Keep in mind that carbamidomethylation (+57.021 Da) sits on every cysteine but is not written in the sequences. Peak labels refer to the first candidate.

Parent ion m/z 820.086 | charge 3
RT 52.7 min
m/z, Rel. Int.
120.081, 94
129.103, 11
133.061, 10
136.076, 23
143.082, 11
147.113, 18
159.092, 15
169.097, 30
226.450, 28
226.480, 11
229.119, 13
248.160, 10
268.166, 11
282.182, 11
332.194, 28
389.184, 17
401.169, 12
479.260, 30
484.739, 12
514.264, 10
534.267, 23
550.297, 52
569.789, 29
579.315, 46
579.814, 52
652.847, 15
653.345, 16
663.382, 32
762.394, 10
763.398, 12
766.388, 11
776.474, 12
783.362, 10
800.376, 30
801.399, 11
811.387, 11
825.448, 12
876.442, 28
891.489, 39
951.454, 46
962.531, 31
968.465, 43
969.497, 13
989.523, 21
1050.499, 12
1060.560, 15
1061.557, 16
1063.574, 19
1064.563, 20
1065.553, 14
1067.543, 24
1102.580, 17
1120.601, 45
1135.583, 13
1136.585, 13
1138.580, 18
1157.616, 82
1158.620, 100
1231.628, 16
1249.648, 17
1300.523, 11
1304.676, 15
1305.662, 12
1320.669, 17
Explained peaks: y1 (147.113) | y3 (332.194) | y4 (479.260) | y5 (550.297) | y6 (663.382) | y7 (776.474) | y8 (891.489) | y9 (962.531) | y10 (1063.574) | y11 (1120.601) | y12 (1249.648) | y13 (1320.669) | b2 (229.119) | b4 (401.169) | b8 (800.376) | b10 (968.465) | b11 (1067.543) | b12 (1138.580) | y1-H2O (129.103) | y11-H2O (1102.580) | y12-H2O (1231.628) | b8-NH3 (783.362) | b10-NH3 (951.454) | b11-NH3 (1050.499) | internal AA (143.082) | internal AP (169.097) | internal PAV (268.166) | F immonium (120.081)
Peptide candidates:
1) LDGDLTNAPAVAAEGTADLIAFGQK - confident
Modifications: none
Elemental formula: C107H172N28O38
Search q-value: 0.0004

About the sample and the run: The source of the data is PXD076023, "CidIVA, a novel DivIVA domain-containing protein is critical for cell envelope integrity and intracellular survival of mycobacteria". FLAG immunoprecipitation from cell lysates; reduction with TCEP, alkylation with iodoacetamide, trypsin digestion 16 h at 37 °C, C18 cleanup; LC-MS/MS on Orbitrap, Proteome Discoverer results. enzyme=trypsin. Acquired on orbitrap with HCD.